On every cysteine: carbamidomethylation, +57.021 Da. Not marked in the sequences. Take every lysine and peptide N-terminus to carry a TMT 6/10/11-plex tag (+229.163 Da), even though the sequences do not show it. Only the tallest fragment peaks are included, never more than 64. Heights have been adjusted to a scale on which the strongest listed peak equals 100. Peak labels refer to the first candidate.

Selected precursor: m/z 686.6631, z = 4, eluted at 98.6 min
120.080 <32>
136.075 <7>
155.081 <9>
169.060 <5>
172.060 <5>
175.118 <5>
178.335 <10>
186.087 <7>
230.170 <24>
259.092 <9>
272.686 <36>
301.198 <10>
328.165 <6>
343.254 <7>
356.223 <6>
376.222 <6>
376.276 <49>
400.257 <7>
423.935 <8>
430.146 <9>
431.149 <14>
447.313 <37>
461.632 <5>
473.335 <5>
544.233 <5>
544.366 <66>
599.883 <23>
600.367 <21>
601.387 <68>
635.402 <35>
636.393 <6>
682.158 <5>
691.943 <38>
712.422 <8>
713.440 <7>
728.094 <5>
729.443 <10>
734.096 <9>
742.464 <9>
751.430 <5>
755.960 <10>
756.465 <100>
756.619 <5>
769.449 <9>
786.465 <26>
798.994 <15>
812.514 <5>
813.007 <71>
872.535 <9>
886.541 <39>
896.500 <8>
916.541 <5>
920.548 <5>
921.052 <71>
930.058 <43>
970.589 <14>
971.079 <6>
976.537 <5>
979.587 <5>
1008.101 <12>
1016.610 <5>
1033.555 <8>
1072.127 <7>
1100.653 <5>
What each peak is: 376.28 y1 | 447.31 y2 | 544.37 y3 | 272.69 y3 2+ | 601.39 y4 | 301.20 y4 2+ | 729.44 y5 | 786.47 y6 | 343.25 b1 | 713.44 b4 | 599.88 b6 2+ | 635.40 b7 2+ | 691.94 b8 2+ | 756.47 b9 2+ | 813.01 b10 2+ | 886.54 b11 2+ | 930.06 b12 2+ | 979.59 b13 2+ | 1008.10 b14 2+ | 1072.13 b15 2+ | 712.42 y5-NH3 | 769.45 y6-NH3 | 921.05 b12-H2O 2+ | 970.59 b13-H2O 2+ | 971.08 b13-NH3 2+ | 682.16 prec-H2O 4+ | 155.08 int. GP | 186.09 int. GQ | 120.08 Imm-F | 230.17 tag ion
Ranking: {"IQEIQKAIELFSVGQGPAK": "confident, 99%"}
Mods: only the fixed ones; Formula: C117[13C]12H214N27[15N]3O34; Calculated mass: 2742.6252 Da; Mass error: -0.7 ppm; Intensity explained: 78%; Measured neutral mass: 2742.623 Da; Order not shown by the fragments: Q2-I4, Q5-K6

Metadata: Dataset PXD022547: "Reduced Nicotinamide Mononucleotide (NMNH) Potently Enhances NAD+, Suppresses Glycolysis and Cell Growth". The sample was obtained from Homo sapiens. Sample conditions: material: cultured cells. The proteins were cleaved with trypsin. Instrument used: Orbitrap Fusion Lumos. Fragmentation used: HCD.